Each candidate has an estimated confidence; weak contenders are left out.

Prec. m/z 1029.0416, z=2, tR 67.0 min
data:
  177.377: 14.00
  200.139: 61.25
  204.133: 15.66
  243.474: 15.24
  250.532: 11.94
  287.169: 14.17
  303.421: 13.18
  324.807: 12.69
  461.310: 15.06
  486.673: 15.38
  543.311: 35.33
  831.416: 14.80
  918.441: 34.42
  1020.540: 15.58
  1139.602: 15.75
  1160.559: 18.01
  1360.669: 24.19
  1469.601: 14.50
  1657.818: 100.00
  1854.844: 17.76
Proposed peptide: LSAKPAESIEISSNSPEIGK (confidence 90%)
PTMs: none; Elemental formula: C88H149N23O33; Precursor error: -0.1 ppm; Intensity explained: 58%; Protein: Beta sliding clamp (BATR1942_18620, A0ABM5M3C4); Location: 292-311; Organism: Bacillus atrophaeus
Annotated peaks:
200.139: int(AK)
204.133: y2
287.169: int(SAK)
543.311: y5
831.416: y8
918.441: y9
1657.818: y16

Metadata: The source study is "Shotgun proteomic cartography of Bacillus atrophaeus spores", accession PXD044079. The sample is from Bacillus atrophaeus ATCC 9372. Sample details: strain: ATCC 9372; material: spores; extract: SDS-PAGE single band, trypsin digest. The enzyme used for digestion was trypsin. Acquisition was done on Q Exactive HF.